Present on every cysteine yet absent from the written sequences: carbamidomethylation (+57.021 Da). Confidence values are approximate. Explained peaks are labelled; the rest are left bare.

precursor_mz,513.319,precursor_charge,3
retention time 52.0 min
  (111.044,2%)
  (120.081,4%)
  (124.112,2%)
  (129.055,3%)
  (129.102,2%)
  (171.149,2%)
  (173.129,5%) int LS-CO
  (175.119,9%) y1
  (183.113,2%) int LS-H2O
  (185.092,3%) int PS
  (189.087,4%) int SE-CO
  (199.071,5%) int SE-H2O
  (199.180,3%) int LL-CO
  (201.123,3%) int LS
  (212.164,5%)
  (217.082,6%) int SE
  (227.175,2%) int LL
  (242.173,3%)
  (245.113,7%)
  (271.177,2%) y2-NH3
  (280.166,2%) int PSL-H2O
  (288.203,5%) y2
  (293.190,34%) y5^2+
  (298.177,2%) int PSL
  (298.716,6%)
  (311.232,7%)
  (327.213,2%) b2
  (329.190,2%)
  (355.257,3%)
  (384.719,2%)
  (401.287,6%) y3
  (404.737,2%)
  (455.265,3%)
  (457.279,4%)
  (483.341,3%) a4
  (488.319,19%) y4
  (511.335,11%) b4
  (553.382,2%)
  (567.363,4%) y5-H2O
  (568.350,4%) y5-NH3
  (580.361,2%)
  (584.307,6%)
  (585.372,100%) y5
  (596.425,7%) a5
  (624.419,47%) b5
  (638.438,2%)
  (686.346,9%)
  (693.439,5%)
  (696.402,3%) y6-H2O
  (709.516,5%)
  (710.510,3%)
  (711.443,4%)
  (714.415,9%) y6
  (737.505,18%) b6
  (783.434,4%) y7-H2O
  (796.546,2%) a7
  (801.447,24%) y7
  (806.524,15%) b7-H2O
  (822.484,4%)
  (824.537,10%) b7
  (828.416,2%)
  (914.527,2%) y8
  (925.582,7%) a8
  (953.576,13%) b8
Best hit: (+42.01)-KRALLLSEPSLLR
Confidence in the match: 98%
Alternative assignments: nothing close
Chemical formula: C69H124N20O19
Intensity explained: 79%
Bonds covered: 10 of 12
Protein match: Fanconi anemia core complex-associated protein 24 (FAAP24, Q9BTP7)
Location: 149-161
Species: Homo sapiens
Neutral mass: 1536.935 Da

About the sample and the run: Taxon: Homo sapiens. Digestion was done with trypsin. How were the ions fragmented? By HCD.